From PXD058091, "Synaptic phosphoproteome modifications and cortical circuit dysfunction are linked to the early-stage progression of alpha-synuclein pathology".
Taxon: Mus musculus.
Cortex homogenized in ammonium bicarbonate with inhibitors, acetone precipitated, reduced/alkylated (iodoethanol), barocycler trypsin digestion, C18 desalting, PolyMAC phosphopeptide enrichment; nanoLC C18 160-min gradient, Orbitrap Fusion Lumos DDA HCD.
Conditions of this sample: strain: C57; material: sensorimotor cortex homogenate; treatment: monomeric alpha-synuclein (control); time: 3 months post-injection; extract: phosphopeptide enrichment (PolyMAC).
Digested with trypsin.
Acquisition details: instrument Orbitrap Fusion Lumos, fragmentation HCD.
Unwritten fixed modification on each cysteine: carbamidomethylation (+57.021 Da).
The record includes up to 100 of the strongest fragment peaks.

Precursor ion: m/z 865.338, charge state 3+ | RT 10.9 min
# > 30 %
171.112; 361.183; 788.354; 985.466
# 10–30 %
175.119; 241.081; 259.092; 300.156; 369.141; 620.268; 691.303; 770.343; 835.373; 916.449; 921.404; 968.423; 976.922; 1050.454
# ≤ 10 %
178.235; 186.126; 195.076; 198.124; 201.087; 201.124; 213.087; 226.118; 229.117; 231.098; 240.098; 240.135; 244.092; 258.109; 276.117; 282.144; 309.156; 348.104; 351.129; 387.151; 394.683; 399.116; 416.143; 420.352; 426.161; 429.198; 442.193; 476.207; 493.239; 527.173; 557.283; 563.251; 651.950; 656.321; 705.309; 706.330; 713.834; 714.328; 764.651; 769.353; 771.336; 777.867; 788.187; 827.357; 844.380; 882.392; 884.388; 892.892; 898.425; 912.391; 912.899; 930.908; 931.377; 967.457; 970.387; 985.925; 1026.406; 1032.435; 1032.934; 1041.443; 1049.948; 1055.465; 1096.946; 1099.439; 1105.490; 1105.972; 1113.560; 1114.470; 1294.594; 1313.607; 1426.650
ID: AVEEQGDDQDS[Phospho]EKS[Phospho]KPAGSDGER (near certain, 99%)
Modified residues: phosphorylation on S11 and phosphorylation on S14 | Calculated monoisotopic mass: 2592.9854 Da | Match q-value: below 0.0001 | From protein: Heterogeneous nuclear ribonucleoprotein U-like protein 2 (Hnrnpul2, Q00PI9) | Protein positions: 173-195
Assigned peaks: 171.112 = b2 | 175.119 = y1 | 201.124 = int VE-CO | 226.118 = int PAG | 229.117 = int VE | 231.098 = int EE-CO | 240.098 = int EQ-H2O | 241.081 = int EE-H2O | 244.092 = int DQ | 258.109 = int EQ | 259.092 = int EE | 282.144 = b3-H2O | 300.156 = b3 | 361.183 = y3 | 369.141 = int EEQ-H2O | 387.151 = int EEQ | 394.683 = y8^2 | 416.143 = int QGDD | 429.198 = b4 | 476.207 = y4 | 493.239 = y10-H3PO4^2 | 557.283 = y11-H3PO4^2 | 563.251 = y5 | 620.268 = y6 | 691.303 = y7 | 705.309 = y13-H3PO4^2 | 770.343 = y8-H2O | 771.336 = y8-NH3 | 788.354 = y8 | 898.425 = y9-H2O | 916.449 = y9 | 970.387 = y18-H3PO4^2 | 985.466 = y10-H3PO4 | 1096.946 = b21-H3PO4^2 | 1113.560 = y11-H3PO4